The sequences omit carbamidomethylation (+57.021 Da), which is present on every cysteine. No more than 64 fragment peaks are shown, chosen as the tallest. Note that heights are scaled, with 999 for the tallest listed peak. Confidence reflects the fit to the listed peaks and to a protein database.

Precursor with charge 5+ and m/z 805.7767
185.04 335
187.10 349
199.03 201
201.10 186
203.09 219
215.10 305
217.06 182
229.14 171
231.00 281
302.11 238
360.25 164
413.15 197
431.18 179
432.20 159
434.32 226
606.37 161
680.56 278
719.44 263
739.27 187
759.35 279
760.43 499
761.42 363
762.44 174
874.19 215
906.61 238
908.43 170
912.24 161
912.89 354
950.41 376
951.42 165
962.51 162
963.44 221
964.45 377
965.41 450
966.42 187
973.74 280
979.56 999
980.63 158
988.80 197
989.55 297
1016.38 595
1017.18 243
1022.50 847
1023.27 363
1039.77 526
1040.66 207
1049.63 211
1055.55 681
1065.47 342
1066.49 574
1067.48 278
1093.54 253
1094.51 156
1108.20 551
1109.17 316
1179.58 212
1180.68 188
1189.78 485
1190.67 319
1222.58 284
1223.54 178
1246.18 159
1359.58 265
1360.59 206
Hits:
- DDSNESDVVESLDEIYHTGTFAQIHEMQDLGDK[+8.0142]LR[+10.0083] (0.99)
PTMs: a heavy SILAC label on K33 and a heavy SILAC label on R35; Theoretical neutral mass: 4023.8399 Da; Cleavages seen: 18 of 34; Protein's organism: Homo sapiens; Order taken from the database: S3-V8, E10-S11, L12-D13, G19-I24, Q28-D29, G31-D32, K33-L34
Assigned peaks:
  1022.50 y26+++
  1055.55 y27+++
  1108.20 y19++
  1039.77 y18++
  1189.78 y20++
  965.41 b17-H2O++
  950.41 y24+++
  185.04 y1
  1222.58 y10
  231.00 b2
  680.56 y11++
  1359.58 y11
  719.44 y6
  1093.54 y9
  434.32 y3
  203.09 a2
  874.19 y22+++
  1360.59 y11 isotope
  988.80 y17++
  739.27 y19+++
  1223.54 y10 isotope
  360.25 y6++
  962.51 y8
  606.37 y5
  1246.18 y21++
  1094.51 y9 isotope

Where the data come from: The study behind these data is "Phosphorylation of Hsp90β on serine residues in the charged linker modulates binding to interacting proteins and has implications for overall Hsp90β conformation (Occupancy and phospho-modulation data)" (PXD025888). This sample is of Homo sapiens origin. Mass spectrometer: Orbitrap Fusion. Low-resolution MS/MS; allow 0.5 m/z on fragment masses.